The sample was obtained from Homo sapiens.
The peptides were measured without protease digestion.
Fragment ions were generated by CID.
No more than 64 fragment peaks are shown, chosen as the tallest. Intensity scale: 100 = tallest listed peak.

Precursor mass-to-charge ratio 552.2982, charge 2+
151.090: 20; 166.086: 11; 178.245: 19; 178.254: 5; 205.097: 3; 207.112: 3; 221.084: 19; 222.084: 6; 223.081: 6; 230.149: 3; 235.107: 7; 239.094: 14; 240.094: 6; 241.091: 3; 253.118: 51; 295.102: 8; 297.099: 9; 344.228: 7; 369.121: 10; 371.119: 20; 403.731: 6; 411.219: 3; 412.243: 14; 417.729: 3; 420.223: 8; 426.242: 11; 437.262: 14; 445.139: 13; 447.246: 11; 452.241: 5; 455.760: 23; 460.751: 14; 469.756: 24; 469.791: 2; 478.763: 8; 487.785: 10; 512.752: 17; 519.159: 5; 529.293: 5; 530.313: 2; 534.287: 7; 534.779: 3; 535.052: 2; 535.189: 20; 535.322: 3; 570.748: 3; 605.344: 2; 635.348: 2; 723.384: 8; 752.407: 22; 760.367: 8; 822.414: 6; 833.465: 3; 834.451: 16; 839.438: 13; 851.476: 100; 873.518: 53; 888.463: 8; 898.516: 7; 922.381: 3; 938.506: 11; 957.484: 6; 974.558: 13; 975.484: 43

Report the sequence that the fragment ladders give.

Charge 2+ and m/z 552.2982 put the neutral mass of the precursor at 1102.582 Da.

y ladder from the C-terminus, baseline water + proton = 19.018:
y1 166.086: +147.068 = F
y2 253.118: +87.032 = S
y? 760.367: +507.249 = a gap of unknown composition
y? 888.463: +128.096 = K
y? 975.484: +87.021 = S
Spacing between the final y ion and MH+: 128.11 = K

b series read N-terminus first; origin at a proton (1.007):
b? 344.228: +343.221 = a gap of unknown composition
b? 605.344: +261.116 = a mass that would fit F + N
b? 752.407: +147.063 = F
b? 851.476: +99.069 = V
b? 938.506: +87.030 = S
MH+ less water exceeds the last b ion by 147.07, corresponding to F

So far the sequence reads KSK[gap 261.116]FVSF, with masses in place of the unread parts.

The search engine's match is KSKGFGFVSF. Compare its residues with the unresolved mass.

261.116: GFG, 261.111 by calculation
Peptide mass: 1102.581 Da (calculated).

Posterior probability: 0.99
Interpreted peaks: y1 = 166.086, int GF = 205.097, y2-H2O = 235.107, y2 = 253.118, b3 = 344.228, b8-NH3++ = 417.729, int SKGF = 420.223, b8++ = 426.242, b9-H2O++ = 460.751, b9++ = 469.756, b6 = 605.344, b7 = 752.407, y7 = 760.367, b8-H2O = 833.465, b8-NH3 = 834.451, b8 = 851.476, y8 = 888.463, b9 = 938.506, y9-H2O = 957.484, y9 = 975.484